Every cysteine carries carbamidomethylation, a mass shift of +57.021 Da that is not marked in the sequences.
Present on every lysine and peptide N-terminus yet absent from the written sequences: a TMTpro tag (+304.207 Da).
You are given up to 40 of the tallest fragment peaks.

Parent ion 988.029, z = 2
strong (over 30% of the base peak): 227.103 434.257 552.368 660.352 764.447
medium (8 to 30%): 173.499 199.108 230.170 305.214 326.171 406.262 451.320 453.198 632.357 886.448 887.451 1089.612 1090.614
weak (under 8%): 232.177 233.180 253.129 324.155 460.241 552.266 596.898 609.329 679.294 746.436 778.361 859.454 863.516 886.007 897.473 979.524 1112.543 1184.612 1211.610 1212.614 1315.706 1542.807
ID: EPEPEPEVPDTK
Estimated confidence: confident, 99%
PTMs: only the fixed ones | Calculated mass: 1974.0443 Da | Protein match: Small ribosomal subunit protein uS5m (Mrps5, D3ZYT2) | Residues: 396-407 | Order taken from the database: P2-E3, P4-E5, P6-E7, P9-D10
Assigned peaks: {"451.320": "y(1)", "552.368": "y(2)", "764.447": "y(4)", "863.516": "y(5)", "1089.612": "y(7)", "1315.706": "y(9)", "434.257": "b(1)", "660.352": "b(3)", "886.448": "b(5)", "1112.543": "b(7)", "1211.610": "b(8)", "746.436": "y(4)-H2O", "406.262": "a(1)", "632.357": "a(3)", "979.524": "prec-NH3++", "199.108": "int(PE-CO)", "227.103": "int(PE)", "324.155": "int(PEP)", "326.171": "int(PEV)", "453.198": "int(PEPE)", "552.266": "int(PEPEV)", "679.294": "int(PEPEPE)", "305.214": "whole tag", "1090.614": "y(7) iso1", "1212.614": "b(8) iso1"}

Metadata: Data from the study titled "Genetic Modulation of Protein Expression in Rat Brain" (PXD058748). The sample was sourced from Rattus norvegicus. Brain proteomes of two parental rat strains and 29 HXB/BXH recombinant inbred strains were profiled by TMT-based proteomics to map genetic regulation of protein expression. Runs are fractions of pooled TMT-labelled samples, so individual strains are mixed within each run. Sample conditions: material: whole brain. The digest was prepared with trypsin. Measured on Orbitrap Fusion (HCD).